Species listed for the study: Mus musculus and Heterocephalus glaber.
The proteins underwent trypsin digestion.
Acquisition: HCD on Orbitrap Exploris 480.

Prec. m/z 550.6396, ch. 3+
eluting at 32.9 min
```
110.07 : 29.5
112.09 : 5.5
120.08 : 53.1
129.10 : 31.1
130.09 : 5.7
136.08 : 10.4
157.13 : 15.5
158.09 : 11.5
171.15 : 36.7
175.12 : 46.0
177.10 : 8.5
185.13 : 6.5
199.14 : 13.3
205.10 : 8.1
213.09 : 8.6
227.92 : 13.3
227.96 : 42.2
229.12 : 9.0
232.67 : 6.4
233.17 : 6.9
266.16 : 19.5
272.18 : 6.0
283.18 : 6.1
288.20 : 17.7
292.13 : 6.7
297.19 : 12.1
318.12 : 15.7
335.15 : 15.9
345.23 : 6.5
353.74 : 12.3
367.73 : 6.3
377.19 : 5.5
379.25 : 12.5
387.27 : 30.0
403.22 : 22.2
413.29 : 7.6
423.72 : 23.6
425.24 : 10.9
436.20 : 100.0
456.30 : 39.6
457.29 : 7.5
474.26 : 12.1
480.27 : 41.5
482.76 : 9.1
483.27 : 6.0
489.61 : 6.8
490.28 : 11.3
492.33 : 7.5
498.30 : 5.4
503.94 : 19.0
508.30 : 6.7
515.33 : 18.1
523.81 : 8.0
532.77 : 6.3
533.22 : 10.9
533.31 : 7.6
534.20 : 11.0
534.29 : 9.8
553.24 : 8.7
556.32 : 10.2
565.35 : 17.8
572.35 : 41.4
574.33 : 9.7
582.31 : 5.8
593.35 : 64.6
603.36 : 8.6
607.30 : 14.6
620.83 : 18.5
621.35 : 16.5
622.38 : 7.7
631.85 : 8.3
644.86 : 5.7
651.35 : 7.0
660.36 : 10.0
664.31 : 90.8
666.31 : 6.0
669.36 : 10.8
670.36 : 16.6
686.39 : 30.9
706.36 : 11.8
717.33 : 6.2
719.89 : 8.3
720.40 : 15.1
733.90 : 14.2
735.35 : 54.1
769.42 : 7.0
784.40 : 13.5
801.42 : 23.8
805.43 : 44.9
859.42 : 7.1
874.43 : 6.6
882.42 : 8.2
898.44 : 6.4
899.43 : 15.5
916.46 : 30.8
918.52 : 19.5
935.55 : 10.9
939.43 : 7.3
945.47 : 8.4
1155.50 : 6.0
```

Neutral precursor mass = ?
Take the m/z, subtract 1.00728, multiply what remains by 3, and you get 1648.897 Da.

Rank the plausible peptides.
HKIIELDDNGQVIR - high, 99%

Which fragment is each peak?
175.12 [y1] | 572.35 [y5] | 686.39 [y6] | 916.46 [y8] | 387.27 [y3] | 110.07 [Imm-H] | 801.42 [y7] | 266.16 [b2] | 515.33 [y4] | 288.20 [y2] | 899.43 [y8-NH3] | 784.40 [y7-NH3] | 379.25 [b3] | 158.09 [y1-NH3] | 425.24 [b7^2] | 669.36 [y6-NH3] | 482.76 [b8^2] | 603.36 [b5-H2O] | 492.33 [b4] | 898.44 [y8-H2O] | 367.73 [b6^2] | 112.09 [Imm-R-NH3] | 498.30 [y4-NH3]
Likely interfering peptide: VVTRHPDLKTDGFALDTC[+57.0215]R (4+, m/z 551.04): 199.14 [b2] | 335.15 [y2] | 436.20 [y3] | 456.30 [b4] | 593.35 [b5] | 664.31 [y5] | 735.35 [y6] | 805.43 [b7] | 918.52 [b8] | 939.43 [y8]